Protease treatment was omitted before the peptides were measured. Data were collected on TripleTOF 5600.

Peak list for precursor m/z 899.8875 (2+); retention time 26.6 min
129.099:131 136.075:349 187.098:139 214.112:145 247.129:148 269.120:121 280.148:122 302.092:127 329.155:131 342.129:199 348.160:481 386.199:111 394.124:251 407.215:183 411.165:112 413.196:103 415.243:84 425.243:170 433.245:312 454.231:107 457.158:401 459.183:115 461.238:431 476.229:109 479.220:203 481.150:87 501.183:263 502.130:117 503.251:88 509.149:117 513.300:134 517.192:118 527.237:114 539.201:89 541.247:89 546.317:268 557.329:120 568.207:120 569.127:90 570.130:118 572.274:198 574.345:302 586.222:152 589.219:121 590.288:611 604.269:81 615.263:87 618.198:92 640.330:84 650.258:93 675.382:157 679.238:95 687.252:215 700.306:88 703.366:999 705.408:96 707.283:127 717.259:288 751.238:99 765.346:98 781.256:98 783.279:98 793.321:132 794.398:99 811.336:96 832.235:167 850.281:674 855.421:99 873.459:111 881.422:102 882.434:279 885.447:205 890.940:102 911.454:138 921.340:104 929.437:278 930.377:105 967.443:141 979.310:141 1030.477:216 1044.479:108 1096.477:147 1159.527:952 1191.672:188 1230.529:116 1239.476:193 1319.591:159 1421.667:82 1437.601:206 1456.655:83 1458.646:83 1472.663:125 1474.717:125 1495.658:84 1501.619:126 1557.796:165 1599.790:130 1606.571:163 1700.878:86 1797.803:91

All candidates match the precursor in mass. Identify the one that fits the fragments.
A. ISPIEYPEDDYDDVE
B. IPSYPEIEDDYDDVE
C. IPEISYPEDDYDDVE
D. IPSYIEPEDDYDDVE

D, that is, IPSYIEPEDDYDDVE.

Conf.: 99%
Ion assignments:
- Y immonium, 136.075
- y2, 247.129
- int. PED, 342.129
- int. PSY, 348.160
- int. DDY, 394.124
- a4, 433.245
- int. PEDD, 457.158
- y4-H2O, 459.183
- b4, 461.238
- int. YIEP, 503.251
- int. DDYD, 509.149
- b5, 574.345
- int. PSYIE, 590.288
- b6, 703.366
- b8-H2O, 911.454
- b8, 929.437
- b9, 1044.479
- b10, 1159.527
- b12, 1437.601
- y12, 1501.619